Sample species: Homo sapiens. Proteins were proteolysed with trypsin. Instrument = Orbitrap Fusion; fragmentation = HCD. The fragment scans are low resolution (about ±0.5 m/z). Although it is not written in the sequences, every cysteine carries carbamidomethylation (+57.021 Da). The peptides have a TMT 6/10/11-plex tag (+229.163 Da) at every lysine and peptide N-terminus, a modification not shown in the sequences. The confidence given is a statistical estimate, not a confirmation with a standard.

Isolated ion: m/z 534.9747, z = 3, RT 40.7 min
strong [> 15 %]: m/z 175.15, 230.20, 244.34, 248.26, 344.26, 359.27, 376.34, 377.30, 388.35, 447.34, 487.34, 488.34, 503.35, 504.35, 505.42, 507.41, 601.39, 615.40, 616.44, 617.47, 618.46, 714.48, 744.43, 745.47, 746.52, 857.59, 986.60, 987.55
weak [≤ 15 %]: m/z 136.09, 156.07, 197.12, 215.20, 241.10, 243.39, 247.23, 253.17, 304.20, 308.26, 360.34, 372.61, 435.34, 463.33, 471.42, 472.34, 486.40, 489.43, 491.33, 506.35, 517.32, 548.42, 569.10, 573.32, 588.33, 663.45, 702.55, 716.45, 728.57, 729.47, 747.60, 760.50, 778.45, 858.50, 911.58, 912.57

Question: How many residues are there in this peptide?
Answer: A total of 9 residues.

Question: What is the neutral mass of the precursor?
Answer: 1601.902 Da, found by subtracting 1.00728 from the m/z and multiplying the difference by 3.

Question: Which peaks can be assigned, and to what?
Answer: 359.27 -> b1, 376.34 -> y1, 377.30 -> y1 isotope, 487.34 -> b2, 488.34 -> b2 isotope, 504.35 -> y2, 505.42 -> y2 isotope, 615.40 -> b3, 617.47 -> y3, 618.46 -> y3 isotope, 744.43 -> b4, 745.47 -> b4 isotope, 857.59 -> b5, 986.60 -> b6

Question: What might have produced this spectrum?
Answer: EQQEIELQK (99%)

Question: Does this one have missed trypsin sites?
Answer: No.

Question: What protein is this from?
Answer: Kinesin-like protein KIF16B (KIF16B, Q96L93), residues 686 to 694.

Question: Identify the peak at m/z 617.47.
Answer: m/z 617.47 represents y3, namely the last 3 residues (LQK), charge 1+.

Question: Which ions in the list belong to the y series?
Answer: y1, y2 and y3.